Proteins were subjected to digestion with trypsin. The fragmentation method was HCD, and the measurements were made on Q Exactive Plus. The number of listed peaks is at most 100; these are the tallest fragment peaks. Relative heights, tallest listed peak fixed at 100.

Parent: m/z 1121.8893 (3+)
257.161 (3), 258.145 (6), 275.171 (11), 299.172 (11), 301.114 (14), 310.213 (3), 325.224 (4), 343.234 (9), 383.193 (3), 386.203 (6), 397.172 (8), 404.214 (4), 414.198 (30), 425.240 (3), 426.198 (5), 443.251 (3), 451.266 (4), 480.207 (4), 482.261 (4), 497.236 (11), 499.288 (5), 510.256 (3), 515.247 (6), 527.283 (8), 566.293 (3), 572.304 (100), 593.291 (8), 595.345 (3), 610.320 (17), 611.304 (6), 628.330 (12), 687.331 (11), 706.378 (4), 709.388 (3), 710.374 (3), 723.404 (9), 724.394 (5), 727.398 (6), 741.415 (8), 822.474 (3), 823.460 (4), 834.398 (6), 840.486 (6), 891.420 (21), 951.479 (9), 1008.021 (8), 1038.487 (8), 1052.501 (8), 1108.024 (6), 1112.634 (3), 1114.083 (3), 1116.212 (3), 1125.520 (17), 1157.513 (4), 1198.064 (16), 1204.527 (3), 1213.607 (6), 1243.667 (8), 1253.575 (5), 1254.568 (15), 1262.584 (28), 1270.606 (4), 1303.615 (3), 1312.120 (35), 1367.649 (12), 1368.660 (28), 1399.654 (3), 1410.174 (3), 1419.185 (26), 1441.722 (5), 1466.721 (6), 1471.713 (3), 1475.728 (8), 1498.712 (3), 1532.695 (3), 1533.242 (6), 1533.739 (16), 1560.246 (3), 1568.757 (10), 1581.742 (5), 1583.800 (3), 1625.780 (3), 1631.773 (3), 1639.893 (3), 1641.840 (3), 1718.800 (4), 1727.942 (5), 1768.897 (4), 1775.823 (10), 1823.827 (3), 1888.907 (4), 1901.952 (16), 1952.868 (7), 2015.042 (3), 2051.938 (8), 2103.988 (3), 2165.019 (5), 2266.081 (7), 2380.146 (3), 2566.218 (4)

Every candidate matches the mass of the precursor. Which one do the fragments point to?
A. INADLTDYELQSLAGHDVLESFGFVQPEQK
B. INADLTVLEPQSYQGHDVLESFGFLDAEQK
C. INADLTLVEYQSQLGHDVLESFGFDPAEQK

C, that is, INADLTLVEYQSQLGHDVLESFGFDPAEQK. b and y ions matched: 12 for A, 17 for B and 32 for C.

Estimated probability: 0.99
Ions assigned:
257.161 → y2-H2O
258.145 → y2-NH3
275.171 → y2
299.172 → b3
301.114 → internal NAD
386.203 → y3-H2O
397.172 → b4-NH3
404.214 → y3
414.198 → b4
426.198 → internal PAEQ
443.251 → internal DLTL
499.288 → a5
510.256 → b5-NH3
527.283 → b5
572.304 → y5
610.320 → b6-H2O
611.304 → b6-NH3
628.330 → b6
687.331 → y6
723.404 → b7-H2O
724.394 → b7-NH3
741.415 → b7
822.474 → b8-H2O
823.460 → b8-NH3
834.398 → y7
840.486 → b8
891.420 → y8
1038.487 → y9
1052.501 → y19(2+)
1108.024 → y20-NH3(2+)
1116.212 → precursor-NH3(3+)
1125.520 → y10
1198.064 → y21(2+)
1253.575 → y22-H2O(2+)
1254.568 → y11
1262.584 → y22(2+)
1303.615 → y23-NH3(2+)
1312.120 → y23(2+)
1367.649 → y12
1368.660 → y24(2+)
1410.174 → y25-H2O(2+)
1419.185 → y25(2+)
1466.721 → y13
1471.713 → b27-H2O(2+)
1475.728 → b13
1533.242 → y27(2+)
1533.739 → y27(2+) 13C
1560.246 → y28-NH3(2+)
1568.757 → y28(2+)
1581.742 → y14
1625.780 → y29(2+)
1718.800 → y15
1775.823 → y16
1888.907 → y17
2103.988 → y19